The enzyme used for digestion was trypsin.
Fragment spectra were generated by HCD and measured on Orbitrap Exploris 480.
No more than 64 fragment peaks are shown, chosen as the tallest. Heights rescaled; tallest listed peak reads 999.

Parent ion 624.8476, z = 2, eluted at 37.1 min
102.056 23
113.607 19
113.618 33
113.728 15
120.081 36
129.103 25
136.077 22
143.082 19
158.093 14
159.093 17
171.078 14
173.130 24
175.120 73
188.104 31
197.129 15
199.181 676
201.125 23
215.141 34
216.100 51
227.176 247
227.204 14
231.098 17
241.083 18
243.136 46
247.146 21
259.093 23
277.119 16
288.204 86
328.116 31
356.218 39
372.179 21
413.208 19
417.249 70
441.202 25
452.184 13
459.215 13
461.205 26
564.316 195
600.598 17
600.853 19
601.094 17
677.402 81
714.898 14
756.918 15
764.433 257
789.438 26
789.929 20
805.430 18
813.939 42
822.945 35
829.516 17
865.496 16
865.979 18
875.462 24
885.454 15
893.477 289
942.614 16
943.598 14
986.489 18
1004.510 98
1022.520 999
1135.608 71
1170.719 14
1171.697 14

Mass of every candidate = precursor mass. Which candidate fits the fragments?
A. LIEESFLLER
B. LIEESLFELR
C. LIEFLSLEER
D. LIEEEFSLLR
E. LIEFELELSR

B, LIEESLFELR.

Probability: 0.99
Matched peaks:
1022.52 y8+
199.18 a2+
893.48 y7+
764.43 y6+
227.18 b2+
564.32 y4+
1004.51 y8-H2O+
288.20 y2+
677.40 y5+
175.12 y1+
1135.61 y9+
417.25 y3+
243.14 int IE
356.22 b3+
120.08 Imm-F
215.14 int IE-CO
875.46 y7-H2O+
173.13 int SL-CO
102.06 Imm-E
259.09 int EE
201.13 int SL
372.18 int IEE
241.08 int EE-H2O
231.10 int EE-CO
277.12 int FE
158.09 y1-NH3+